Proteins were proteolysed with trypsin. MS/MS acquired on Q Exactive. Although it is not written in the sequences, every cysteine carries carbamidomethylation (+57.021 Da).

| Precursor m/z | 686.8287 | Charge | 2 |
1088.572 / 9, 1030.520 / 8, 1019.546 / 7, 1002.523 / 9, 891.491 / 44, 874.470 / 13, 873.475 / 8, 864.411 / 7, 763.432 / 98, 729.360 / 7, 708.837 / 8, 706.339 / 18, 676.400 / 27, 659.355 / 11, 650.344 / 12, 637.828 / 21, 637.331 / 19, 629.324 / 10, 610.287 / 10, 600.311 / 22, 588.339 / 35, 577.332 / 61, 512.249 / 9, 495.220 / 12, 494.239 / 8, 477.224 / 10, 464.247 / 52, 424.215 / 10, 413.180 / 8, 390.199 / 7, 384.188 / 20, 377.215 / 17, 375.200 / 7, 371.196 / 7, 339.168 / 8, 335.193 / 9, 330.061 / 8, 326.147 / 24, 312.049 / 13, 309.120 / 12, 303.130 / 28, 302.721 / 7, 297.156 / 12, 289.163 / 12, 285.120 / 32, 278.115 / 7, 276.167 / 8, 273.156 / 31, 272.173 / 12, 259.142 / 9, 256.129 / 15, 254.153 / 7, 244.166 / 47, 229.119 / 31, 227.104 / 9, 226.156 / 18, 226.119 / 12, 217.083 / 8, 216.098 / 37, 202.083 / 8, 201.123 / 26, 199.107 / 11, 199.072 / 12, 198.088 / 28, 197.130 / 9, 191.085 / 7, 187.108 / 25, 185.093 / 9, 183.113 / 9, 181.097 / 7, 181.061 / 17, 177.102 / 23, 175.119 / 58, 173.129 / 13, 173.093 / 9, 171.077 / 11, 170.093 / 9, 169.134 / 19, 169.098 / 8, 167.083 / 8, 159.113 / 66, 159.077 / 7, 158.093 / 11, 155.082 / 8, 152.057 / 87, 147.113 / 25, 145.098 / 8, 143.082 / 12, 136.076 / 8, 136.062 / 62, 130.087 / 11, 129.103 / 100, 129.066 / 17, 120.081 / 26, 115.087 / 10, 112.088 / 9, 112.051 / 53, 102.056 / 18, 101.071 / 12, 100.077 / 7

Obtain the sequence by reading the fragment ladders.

The 2+ precursor at m/z 686.8287 corresponds to a neutral mass of 1371.643 Da.

From a start of water plus a proton (19.018), the y ions read from the C-terminal end:
y1 175.119: +156.101 = R
y2 276.167: +101.048 = T
y3 377.215: +101.048 = T
y4 464.247: +87.032 = S
y5 577.332: +113.085 = L/I
y6 676.400: +99.068 = V
y7 763.432: +87.032 = S
y8 891.491: +128.059 = Q
y9 1019.546: +128.055 = Q
Delta mass, final y ion to intact peptide (MH+): 353.10 = a gap, not read here

Partial sequence: (353.10 Da)QQSVLSTTR. L is written for L/I.

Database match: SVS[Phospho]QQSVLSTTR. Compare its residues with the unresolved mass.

353.10: SVS[Phospho], 353.099 by calculation
The whole peptide comes to 1371.640 Da, against 1371.643 measured.

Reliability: 95%
Annotated peaks:
immonium Q 101.07
immonium R-NH3 112.09
y1-NH3 158.09
a2 159.11
b2-H2O 169.10
y1 175.12
b2 187.11
b3-H3PO4 256.13
y2-NH3 259.14
y2 276.17
y3 377.22
b4-H3PO4 384.19
y4 464.25
b5-H3PO4 512.25
y5 577.33
y6 676.40
y7 763.43
y8-H2O 873.48
y8-NH3 874.47
y8 891.49
y9-NH3 1002.52
y9 1019.55
y10-H3PO4 1088.57